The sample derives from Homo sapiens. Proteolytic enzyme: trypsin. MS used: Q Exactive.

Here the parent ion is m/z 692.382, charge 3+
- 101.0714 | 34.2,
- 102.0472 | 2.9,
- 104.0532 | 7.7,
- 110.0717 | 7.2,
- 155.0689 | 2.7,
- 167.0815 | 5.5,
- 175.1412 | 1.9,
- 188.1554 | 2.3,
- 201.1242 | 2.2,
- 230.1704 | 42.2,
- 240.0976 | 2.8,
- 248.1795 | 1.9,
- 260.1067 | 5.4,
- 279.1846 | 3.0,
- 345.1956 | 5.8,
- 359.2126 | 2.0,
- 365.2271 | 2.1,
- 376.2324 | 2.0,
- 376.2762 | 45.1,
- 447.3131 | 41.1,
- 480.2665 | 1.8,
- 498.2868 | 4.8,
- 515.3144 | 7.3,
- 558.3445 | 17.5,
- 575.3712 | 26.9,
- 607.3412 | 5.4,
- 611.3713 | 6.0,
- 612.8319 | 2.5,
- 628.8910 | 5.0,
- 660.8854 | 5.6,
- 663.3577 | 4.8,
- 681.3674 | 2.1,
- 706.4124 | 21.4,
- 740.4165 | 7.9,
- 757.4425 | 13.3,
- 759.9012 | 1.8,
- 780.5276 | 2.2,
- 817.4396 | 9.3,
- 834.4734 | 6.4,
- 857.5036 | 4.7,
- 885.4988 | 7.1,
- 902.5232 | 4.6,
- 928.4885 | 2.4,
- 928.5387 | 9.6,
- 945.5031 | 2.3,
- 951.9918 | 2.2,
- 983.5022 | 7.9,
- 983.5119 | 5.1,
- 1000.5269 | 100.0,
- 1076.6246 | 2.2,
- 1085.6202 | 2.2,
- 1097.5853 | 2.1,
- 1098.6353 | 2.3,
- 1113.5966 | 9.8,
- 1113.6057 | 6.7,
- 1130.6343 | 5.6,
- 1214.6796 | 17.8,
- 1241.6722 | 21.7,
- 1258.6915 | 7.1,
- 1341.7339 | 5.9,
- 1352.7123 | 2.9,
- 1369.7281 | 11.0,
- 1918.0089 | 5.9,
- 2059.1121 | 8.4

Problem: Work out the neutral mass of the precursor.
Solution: 2074.124 Da [(m/z − 1.00728) × 3].

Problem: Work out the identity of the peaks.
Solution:
- 101.0714: imm Q
- 104.0532: imm M
- 230.1704: whole tag
- 260.1067: int. QM
- 345.1956: y4-NH3 2+
- 359.2126: b1
- 376.2762: y1
- 447.3131: y2
- 498.2868: b2-NH3
- 515.3144: b2
- 558.3445: y3-NH3
- 575.3712: y3
- 611.3713: b3-NH3
- 706.4124: y4
- 740.4165: b4-NH3
- 757.4425: b4
- 817.4396: y5-NH3
- 834.4734: y5
- 857.5036: a5
- 885.4988: b5
- 945.5031: y6-NH3
- 983.5022: b6-NH3
- 1000.5269: b6
- 1085.6202: a7
- 1113.6057: b7
- 1241.6722: b8
- 1341.7339: a9
- 1352.7123: b9-NH3
- 1369.7281: b9

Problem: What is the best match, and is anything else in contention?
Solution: (+229.16)-ERLEQDLQQMQAK(+229.16), probability 99%

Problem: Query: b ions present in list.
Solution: b1, b2, b4, b5, b6, b7, b8 and b9.